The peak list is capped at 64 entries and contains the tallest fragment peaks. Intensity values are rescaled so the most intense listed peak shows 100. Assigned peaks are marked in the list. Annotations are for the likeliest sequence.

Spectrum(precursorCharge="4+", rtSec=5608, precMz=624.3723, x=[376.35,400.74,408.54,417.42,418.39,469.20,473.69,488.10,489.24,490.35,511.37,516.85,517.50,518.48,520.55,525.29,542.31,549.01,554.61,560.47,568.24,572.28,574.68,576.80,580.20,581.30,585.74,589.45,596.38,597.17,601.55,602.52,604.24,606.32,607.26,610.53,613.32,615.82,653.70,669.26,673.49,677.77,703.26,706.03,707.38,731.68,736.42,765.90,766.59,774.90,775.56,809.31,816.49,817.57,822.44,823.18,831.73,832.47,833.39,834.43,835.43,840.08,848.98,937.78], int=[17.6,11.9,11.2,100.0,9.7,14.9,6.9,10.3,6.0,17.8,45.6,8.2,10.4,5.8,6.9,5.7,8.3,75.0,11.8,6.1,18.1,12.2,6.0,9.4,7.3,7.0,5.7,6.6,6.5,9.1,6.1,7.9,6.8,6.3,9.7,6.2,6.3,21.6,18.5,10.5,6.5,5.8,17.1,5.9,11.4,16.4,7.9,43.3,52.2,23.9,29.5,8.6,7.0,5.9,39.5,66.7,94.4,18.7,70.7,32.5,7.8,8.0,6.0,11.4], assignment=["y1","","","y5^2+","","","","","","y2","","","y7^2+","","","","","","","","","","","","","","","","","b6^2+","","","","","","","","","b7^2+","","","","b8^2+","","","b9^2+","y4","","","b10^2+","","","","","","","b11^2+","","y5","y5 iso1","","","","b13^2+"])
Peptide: [TMT6plex]-K[TMT6plex]LYESLLVGSLPDMNK[TMT6plex] (99%)
Mods: a TMT 6/10/11-plex tag on the N-terminus, a TMT 6/10/11-plex tag on K1 and a TMT 6/10/11-plex tag on K16
Calculated monoisotopic mass: 2493.4485 Da
Bond coverage: 10 of 15
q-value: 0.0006

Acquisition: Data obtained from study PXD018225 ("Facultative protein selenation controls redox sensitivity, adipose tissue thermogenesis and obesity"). The sample comes from Mus musculus. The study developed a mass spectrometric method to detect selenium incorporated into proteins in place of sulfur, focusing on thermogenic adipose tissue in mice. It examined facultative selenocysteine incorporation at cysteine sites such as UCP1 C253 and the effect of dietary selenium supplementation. The digesting enzyme was trypsin. The fragmentation method was CID, and the measurements were made on LTQ Orbitrap Velos. Fragments were measured at unit resolution, so match them within 0.5 m/z.